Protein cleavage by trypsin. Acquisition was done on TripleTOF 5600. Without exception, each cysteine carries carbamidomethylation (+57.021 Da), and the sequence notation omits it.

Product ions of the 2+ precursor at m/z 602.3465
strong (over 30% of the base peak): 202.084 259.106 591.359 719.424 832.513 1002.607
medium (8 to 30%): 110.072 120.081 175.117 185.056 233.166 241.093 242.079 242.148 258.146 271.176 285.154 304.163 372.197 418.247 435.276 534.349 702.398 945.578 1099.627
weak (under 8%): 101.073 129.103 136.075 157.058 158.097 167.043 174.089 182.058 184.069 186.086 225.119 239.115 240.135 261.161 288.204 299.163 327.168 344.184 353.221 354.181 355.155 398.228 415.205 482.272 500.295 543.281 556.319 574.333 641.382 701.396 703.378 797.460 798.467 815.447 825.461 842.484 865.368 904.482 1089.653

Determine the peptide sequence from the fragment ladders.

The precursor at m/z 602.3465 with charge 2+ has a neutral mass of 1202.678 Da.

y ladder from the C-terminus, baseline water + proton = 19.018:
y1 175.117: +156.099 = R
y2 288.204: +113.087 = L/I
y3 435.276: +147.072 = F
y4 534.349: +99.073 = V
y5 591.359: +57.010 = G
y6 719.424: +128.065 = Q
y7 832.513: +113.089 = L/I
y8 945.578: +113.065 = L/I
y9 1002.607: +57.029 = G
y10 1089.653: +87.046 = S
Going from the last y ion to the whole peptide (MH+): 114.03 = N

Starting from a proton (1.007), the b series reads from the N-terminus:
b2 202.084: +201.077 = perhaps N + S (order unknown)
b3 259.106: +57.022 = G
b4 372.197: +113.091 = L/I

The peptide in the match is NSGLLQGVFIR, at 1202.677 Da by calculation. The steps do not tell L from I, so the letters chosen there are not shown by the ladders.

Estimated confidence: 99%
Fragment annotation: y7 832.513, y6 719.424, y5 591.359, y9 1002.607, b2 202.084, b3 259.106, y3 435.276, y6-NH3 702.398, Imm-F 120.081, y8 945.578, b2-NH3 185.056, b3-H2O 241.093, internal-FI-CO 233.166, y1 175.117, y2-NH3 271.176, b4 372.197, b3-NH3 242.079, y3-NH3 418.247, internal-SGL 258.146, y4 534.349, b2-H2O 184.069, internal-SGL-H2O 240.135, y2 288.204, a2 174.089, y5-NH3 574.333, b4-NH3 355.155, internal-FI 261.161, b4-H2O 354.181, Imm-Q 101.073, y10 1089.653